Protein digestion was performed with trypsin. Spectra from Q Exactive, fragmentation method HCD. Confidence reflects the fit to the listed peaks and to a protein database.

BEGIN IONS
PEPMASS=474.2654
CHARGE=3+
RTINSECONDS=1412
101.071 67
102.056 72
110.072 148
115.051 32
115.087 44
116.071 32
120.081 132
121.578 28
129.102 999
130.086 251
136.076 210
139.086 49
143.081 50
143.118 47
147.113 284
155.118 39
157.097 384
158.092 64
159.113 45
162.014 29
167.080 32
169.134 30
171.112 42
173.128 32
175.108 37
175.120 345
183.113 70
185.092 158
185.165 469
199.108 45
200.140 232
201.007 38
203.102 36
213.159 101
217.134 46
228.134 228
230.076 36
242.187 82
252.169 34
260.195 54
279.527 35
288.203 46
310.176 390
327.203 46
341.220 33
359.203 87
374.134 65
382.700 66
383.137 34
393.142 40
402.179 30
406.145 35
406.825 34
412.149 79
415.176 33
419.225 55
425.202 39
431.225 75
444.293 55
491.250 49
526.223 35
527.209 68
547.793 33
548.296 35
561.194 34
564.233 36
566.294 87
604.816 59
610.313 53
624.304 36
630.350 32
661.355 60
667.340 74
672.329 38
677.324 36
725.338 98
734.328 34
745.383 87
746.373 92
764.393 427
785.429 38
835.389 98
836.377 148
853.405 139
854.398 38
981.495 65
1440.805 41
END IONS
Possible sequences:
* VLNLKQDGKDYK (almost certain)
Mods: none | Molecular formula: C63H105N17O20 | Precursor error: +1.5 ppm | Share of listed intensity explained: 44% | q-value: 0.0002 | Neutral mass: 1419.774 Da
Peak identities:
- y_1-18, 129.102
- a_2, 185.165
- y_2, 310.176
- y_1, 147.113
- y_1-17, 130.086
- immonium Y, 136.076
- y_7-17, 836.377
- y_7, 853.405
- b_2, 213.159
- y_7-18, 835.389
- y_6, 725.338
- immonium Q, 101.071
- y_8, 981.495
- y_11^2, 661.355
- y_10^2, 604.816
- y_5, 610.313
- y_8^2, 491.250
- b_3, 327.203
- y_3, 425.202
- y_9^2+i, 548.296
- int LNL, 341.220
- y_9^2, 547.793